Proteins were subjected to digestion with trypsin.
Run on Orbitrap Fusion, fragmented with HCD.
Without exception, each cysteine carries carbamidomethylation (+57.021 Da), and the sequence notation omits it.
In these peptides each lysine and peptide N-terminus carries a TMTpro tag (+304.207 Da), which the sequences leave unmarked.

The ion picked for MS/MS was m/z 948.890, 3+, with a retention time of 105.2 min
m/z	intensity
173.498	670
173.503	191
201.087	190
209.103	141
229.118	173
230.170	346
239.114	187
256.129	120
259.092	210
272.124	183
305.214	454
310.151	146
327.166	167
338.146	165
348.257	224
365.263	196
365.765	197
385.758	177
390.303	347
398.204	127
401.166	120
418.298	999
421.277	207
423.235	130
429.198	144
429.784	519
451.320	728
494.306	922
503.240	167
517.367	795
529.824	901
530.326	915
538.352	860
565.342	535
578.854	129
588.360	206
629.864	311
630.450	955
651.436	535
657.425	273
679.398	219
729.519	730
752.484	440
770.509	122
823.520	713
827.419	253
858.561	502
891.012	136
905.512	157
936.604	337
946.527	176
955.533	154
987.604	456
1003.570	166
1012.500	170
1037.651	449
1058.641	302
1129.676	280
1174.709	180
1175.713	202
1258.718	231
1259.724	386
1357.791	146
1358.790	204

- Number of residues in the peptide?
  21 residues.

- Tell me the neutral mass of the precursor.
  2843.648 Da, where the mass equals 3 times (m/z − 1.00728).

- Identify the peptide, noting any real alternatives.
  IVIVEEAAEVLEAHTIATLSK
Assignment confidence: 0.99
Other candidates: nothing close

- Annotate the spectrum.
  y1 at 451.320 | y2 at 538.352 | y3 at 651.436 | y4 at 752.484 | y5 at 823.520 | y6 at 936.604 | y7 at 1037.651 | y8 at 1174.709 | b1 at 418.298 | b2 at 517.367 | b3 at 630.450 | b4 at 729.519 | b5 at 858.561 | b6 at 987.604 | b7 at 1058.641 | b8 at 1129.676 | b9 at 1258.718 | b10 at 1357.791 | y8-H2O++ at 578.854 | a1 at 390.303 | internal-EA at 201.087 | internal-AH at 209.103 | internal-VE at 229.118 | internal-HT at 239.114 | internal-EE at 259.092 | internal-EAA at 272.124 | internal-AHT at 310.151 | internal-EAH at 338.146 | internal-EEAA at 401.166 | internal-AHTI at 423.235 | internal-VEEA at 429.198 | intact tag at 305.214 | y8 isotope at 1175.713 | b10 isotope at 1358.790